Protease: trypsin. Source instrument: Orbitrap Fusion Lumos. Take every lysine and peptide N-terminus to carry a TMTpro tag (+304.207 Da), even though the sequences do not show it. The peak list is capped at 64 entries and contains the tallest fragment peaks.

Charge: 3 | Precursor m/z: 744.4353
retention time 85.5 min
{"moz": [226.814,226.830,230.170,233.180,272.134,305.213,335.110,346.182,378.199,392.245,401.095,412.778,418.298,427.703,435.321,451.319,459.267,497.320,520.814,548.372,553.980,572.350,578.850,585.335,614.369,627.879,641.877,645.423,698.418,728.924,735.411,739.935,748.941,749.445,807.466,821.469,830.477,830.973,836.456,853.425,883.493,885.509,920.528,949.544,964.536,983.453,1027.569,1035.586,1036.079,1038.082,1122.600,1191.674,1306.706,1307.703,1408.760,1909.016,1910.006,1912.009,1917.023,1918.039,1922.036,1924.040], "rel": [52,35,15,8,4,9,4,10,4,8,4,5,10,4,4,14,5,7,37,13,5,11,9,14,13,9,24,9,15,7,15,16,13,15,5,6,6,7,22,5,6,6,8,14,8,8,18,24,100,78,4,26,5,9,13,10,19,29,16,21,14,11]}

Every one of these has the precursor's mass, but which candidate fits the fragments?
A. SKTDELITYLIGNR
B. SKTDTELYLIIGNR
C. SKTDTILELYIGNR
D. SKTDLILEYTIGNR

A
Tally of matched b and y ions: 17 for A, 10 for B, 11 for C and 8 for D.

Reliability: 0.99
Peak identities:
- 272.134: y2-17
- 305.213: whole tag
- 346.182: y3
- 378.199: int. ITY
- 392.245: b1
- 412.778: b2^2+
- 459.267: y4
- 520.814: b4^2+
- 572.350: y5
- 585.335: b5^2+
- 641.877: b6^2+
- 698.418: b7^2+
- 735.411: y6
- 739.935: b8-18^2+
- 748.941: b8^2+
- 749.445: b8^2+ iso1
- 821.469: b9-18^2+
- 830.477: b9^2+
- 830.973: b9^2+ iso1
- 836.456: y7
- 920.528: y13^2+
- 949.544: y8
- 1191.674: y10
- 1306.706: y11